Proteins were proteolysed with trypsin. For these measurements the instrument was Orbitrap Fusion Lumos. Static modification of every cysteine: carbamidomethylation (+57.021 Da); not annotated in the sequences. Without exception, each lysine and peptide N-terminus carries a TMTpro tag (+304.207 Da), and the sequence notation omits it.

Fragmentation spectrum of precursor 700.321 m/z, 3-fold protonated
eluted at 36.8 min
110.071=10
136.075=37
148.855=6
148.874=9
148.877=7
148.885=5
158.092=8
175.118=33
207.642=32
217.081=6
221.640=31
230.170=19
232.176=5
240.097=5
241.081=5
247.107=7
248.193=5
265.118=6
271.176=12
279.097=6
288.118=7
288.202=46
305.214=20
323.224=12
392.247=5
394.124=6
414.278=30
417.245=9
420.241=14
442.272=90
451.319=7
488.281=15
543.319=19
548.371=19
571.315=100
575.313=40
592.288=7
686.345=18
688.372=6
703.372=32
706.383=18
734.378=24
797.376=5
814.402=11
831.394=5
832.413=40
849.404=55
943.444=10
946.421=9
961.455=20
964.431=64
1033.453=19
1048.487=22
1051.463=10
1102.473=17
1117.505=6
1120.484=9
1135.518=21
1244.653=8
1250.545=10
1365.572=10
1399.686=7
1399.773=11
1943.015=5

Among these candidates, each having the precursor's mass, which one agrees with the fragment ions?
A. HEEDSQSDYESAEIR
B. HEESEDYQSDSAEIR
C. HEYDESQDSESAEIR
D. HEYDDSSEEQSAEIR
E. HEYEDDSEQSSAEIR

It's D: HEYDDSSEEQSAEIR. Ion matches (b and y): 9 for A, 8 for B, 12 for C, 19 for D and 10 for E.

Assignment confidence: 99%
Fragment assignments:
b2 571.32
b1 442.27
b5 964.43
b4 849.40
y2 288.20
y5 575.31
y7 832.41
immonium Y 136.08
y1 175.12
y6 703.37
b1++ 221.64
a1 414.28
b3 734.38
y9 1048.49
y10 1135.52
tag ion 305.21
y8 961.46
a2 543.32
b6-H2O 1033.45
a3 706.38
y6-NH3 686.35
y4 488.28
y2-NH3 271.18
y7-H2O 814.40
y11 1250.55
b6 1051.46
y12 1365.57
y8-H2O 943.44
immonium H 110.07
b7-H2O 1120.48
y3 417.25
b5-H2O 946.42
y1-NH3 158.09
SAE internal 288.12
SE internal 217.08
YDD internal 394.12
YD internal 279.10
y10-H2O 1117.51
b4-H2O 831.39